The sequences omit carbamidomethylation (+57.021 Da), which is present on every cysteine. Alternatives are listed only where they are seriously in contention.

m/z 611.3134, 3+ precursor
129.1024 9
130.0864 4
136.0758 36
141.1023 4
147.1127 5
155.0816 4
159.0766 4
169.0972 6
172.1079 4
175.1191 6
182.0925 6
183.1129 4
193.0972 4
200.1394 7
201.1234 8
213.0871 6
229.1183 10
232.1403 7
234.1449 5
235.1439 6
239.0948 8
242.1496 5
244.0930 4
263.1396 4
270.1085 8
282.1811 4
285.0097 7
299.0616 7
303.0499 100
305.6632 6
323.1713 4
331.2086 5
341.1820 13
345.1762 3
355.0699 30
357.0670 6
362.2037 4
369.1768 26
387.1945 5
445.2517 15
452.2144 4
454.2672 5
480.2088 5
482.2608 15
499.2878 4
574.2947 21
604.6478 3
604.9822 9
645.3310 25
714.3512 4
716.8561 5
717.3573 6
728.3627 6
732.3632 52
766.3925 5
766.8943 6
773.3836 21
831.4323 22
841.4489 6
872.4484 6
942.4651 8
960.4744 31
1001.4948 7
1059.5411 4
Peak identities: 175.12 = y1 +R; 232.14 = y2 +G; 331.21 = y3 +V; 445.25 = y4 +N; 574.29 = y5 +E; 645.33 = y6 +A; 323.17 = y6²⁺; 732.36 = y7 +S; 831.43 = y8 +V; 960.47 = y9 +E; 1059.54 = y10 +V; 213.09 = b2 +PD; 270.11 = b3 +G; 369.18 = b4 +V; 482.26 = b5 +I; 773.38 = b7 +QY; 872.45 = b8 +V; 1001.49 = b9 +E; 714.35 = y7-H2O; 942.47 = y9-H2O; 341.18 = a4; 454.27 = a5; 159.08 = int SA; 201.12 = int VE-CO; 229.12 = int VE; 235.14 = int YV-CO; 242.15 = int IQ; 244.09 = int EN; 263.14 = int YV; 136.08 = imm Y
Rank 1: PDGVIQYVEVSAENVGR, high
Modified residues: none
Calculated mass: 1830.9112 Da
Error: +3.9 ppm
Protein match: Alkyl hydroperoxide reductase C (Cthe_1965, A3DGV4)
Measured neutral mass: 1830.918 Da

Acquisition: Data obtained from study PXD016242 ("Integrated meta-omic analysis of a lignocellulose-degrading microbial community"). The sample: organism: SEM1b microbial consortium (Ruminiclostridium thermocellum, Coprothermobacter proteolyticus, Methanothermobacter thermautotrophicus and others); material: cells from culture; medium: spruce cellulose medium; time: 13 h. Protease: trypsin. Note that the data were acquired on Q Exactive with HCD fragmentation.